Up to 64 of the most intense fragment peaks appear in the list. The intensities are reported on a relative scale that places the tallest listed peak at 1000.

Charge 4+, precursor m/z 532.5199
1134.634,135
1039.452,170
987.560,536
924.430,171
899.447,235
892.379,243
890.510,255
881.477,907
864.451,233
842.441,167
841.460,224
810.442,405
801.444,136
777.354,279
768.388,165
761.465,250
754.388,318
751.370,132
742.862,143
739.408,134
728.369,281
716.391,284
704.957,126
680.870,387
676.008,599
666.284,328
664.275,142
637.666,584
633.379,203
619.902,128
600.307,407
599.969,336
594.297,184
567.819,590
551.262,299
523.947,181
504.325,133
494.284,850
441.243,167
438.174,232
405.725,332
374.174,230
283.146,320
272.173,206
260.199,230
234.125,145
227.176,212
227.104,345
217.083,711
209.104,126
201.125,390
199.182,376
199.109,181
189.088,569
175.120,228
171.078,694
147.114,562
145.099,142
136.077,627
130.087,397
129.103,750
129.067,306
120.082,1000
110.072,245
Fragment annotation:
* 147.114 = y1 +K
* 260.199 = y2 +L
* 504.325 = y4 +ML
* 761.465 = y6 +KE
* 890.510 = y7 +E
* 987.560 = y8 +P
* 494.284 = y8²⁺
* 1134.634 = y9 +F
* 567.819 = y9²⁺
* 680.870 = y11²⁺ +PE
* 716.391 = y12²⁺ +A
* 899.447 = y15²⁺ +NDH
* 599.969 = y15³⁺
* 637.666 = y16³⁺ +I
* 676.008 = y17³⁺ +D
* 217.083 = b2 +TD
* 129.103 = y1-H2O
* 130.087 = y1-NH3
* 189.088 = a2
* 199.109 = internal-PE-CO
* 199.182 = internal-LL-CO
* 209.104 = internal-HA
* 227.104 = internal-PE
* 227.176 = internal-LL
* 374.174 = internal-PEF
* 438.174 = internal-NDHA
* 728.369 = internal-PEFPEK
* 110.072 = Imm-H
* 120.082 = Imm-F
* 600.307 = y15³⁺ isotope
What it could be:
1. TDINDHAPEFPEKEMLLK (0.99)
Formula: C94H147N23O31S | Monoisotopic mass: 2126.0354 Da | Precursor error: +7.1 ppm | Matched intensity: 57% | Bonds covered: 12 of 17 | Protein: Protocadherin beta-5 (PCDHB5, Q9Y5E4) | Protein's organism: Homo sapiens | Stretches of unproven order: N4-H6, P8-E9, K13-E14, M15-L16

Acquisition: Species: Homo sapiens. Frag. method: HCD.